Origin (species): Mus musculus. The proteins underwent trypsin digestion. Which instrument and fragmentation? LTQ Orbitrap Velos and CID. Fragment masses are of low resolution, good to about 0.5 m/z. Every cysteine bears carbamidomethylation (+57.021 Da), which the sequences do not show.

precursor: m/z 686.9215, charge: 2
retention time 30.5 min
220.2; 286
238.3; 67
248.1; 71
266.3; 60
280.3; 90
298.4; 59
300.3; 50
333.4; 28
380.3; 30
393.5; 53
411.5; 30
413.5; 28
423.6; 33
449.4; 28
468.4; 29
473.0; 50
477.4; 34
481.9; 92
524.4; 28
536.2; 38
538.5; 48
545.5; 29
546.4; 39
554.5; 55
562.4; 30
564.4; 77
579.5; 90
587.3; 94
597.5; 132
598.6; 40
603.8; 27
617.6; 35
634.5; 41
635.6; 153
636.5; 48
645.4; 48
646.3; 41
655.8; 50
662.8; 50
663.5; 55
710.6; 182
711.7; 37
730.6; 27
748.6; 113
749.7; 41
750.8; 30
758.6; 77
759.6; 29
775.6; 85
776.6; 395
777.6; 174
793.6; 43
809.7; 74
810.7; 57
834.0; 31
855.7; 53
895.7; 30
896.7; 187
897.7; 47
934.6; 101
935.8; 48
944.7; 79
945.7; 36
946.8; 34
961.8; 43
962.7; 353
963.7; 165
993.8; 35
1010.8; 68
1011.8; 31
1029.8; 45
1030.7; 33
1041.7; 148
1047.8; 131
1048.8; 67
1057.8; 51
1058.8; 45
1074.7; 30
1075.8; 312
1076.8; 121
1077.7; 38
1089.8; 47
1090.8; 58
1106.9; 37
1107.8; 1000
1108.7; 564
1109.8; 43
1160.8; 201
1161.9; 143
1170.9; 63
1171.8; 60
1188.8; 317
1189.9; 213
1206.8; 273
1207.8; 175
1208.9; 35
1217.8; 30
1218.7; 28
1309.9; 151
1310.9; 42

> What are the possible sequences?
R[+10.0083]VPNSVLWLLR[+10.0083] - 99%

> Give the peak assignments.
1107.8 y9 | 1108.7 y9 iso1 | 776.6 b7 | 962.7 b8 | 1188.8 b10 | 1075.8 b9 | 1206.8 y10 | 1160.8 a10 | 896.7 y7 | 710.6 y5 | 1207.8 y10 iso1 | 777.6 b7 iso1 | 963.7 b8 iso1 | 635.6 a6 | 597.5 y4 | 1047.8 a9 | 1076.8 b9 iso1 | 748.6 a7 | 934.6 a8 | 481.9 b8++ | 579.5 y4-H2O | 280.3 y2-H2O | 944.7 b8-H2O | 758.6 b7-H2O | 564.4 b5 | 809.7 y6 | 1010.8 y8 | 238.3 a2 | 1170.9 b10-H2O | 266.3 b2 | 298.4 y2 | 1090.8 y9-NH3 | 554.5 y9++ | 663.5 b6 | 393.5 y3-H2O | 1057.8 b9-H2O | 645.4 b6-H2O | 1089.8 y9-H2O | 897.7 y7 iso1 | 598.6 y4 iso1 | 546.4 b5-H2O | 711.7 y5 iso1 | 993.8 y8-NH3 | 477.4 b4 | 1011.8 y8 iso1 | 411.5 y3 | 449.4 a4

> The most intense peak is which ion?
m/z 1107.8 is identified as y9, representing the last 9 residues (PNSVLWLLR), charge 1+.